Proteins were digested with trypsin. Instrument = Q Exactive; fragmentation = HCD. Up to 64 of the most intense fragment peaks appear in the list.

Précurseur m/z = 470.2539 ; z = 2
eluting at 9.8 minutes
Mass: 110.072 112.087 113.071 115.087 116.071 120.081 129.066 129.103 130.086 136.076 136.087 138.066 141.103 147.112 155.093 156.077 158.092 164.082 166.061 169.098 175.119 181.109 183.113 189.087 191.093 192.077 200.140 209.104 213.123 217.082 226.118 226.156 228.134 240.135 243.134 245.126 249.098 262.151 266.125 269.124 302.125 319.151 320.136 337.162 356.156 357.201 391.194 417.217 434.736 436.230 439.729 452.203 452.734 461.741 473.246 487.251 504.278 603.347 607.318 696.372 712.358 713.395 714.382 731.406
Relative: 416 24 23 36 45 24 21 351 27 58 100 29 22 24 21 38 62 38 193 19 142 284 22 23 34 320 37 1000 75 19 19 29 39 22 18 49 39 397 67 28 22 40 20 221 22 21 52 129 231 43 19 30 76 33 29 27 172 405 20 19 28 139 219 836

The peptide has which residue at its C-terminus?
Arginine (R).

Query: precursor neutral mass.
The expression (m/z − 1.00728) × 2 evaluates to 938.493 Da.

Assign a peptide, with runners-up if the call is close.
AHQVLESR [0.99]

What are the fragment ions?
[(110.072, "immonium H"), (112.087, "immonium R-NH3"), (158.092, "y1-NH3"), (175.119, "y1"), (181.109, "a2"), (189.087, "int ES-CO"), (191.093, "b2-H2O"), (200.140, "int QV-CO"), (209.104, "b2"), (217.082, "int ES"), (228.134, "int QV"), (243.134, "int LE"), (245.126, "y2-NH3"), (262.151, "y2"), (266.125, "int HQ"), (319.151, "b3-H2O"), (320.136, "b3-NH3"), (337.162, "b3"), (357.201, "y6-H2O++"), (391.194, "y3"), (434.736, "y7++"), (436.230, "b4"), (461.741, "p-NH3++"), (487.251, "y4-NH3"), (504.278, "y4"), (603.347, "y5"), (713.395, "y6-H2O"), (714.382, "y6-NH3"), (731.406, "y6")]

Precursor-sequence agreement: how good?
Theoretical m/z = 470.2540, thus error = -0.1 ppm.

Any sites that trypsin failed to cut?
None present.

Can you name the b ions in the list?
b2, b3 and b4.

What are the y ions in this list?
y1, y2, y3, y4, y5, y6 and y7.